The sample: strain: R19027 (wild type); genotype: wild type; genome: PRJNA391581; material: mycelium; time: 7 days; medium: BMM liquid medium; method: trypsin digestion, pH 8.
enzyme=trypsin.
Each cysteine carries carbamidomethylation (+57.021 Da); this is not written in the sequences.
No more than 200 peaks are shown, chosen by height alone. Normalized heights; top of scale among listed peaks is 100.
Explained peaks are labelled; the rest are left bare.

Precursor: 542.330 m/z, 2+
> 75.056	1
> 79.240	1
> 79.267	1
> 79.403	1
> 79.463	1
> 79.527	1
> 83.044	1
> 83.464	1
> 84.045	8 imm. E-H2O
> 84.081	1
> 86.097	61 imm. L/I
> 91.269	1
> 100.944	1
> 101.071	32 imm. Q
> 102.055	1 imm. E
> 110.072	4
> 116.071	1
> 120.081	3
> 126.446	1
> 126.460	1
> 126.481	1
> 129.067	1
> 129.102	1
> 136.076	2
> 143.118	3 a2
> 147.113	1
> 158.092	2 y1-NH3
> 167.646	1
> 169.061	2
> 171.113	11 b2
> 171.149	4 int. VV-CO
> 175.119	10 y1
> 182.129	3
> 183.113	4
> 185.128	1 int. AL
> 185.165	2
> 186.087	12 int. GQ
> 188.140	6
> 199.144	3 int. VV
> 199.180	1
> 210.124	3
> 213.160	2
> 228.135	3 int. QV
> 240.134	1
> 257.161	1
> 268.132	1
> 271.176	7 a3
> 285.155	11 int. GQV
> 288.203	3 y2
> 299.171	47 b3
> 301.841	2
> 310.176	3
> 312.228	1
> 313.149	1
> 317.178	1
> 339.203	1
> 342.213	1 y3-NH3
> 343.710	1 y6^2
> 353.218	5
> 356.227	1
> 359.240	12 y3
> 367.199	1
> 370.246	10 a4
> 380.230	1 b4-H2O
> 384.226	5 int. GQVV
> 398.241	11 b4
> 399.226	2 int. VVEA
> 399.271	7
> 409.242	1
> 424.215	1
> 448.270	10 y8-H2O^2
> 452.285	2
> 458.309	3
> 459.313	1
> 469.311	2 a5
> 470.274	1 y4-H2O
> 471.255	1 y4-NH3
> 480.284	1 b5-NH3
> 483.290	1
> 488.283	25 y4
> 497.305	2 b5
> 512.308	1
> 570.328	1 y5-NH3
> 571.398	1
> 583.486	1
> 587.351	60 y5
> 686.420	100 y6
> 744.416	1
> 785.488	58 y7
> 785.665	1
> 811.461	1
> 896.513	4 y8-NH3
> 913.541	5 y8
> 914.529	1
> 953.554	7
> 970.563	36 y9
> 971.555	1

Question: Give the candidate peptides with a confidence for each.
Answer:
#1 IGQVVVEALR - 0.99

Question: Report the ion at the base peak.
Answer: The peak at m/z 686.420 is the ion y6, which here means the last 6 residues (VVEALR), charge 1+.

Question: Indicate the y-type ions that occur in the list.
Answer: y1, y2, y3, y4, y5, y6, y7, y8 and y9.

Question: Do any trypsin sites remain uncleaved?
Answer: None.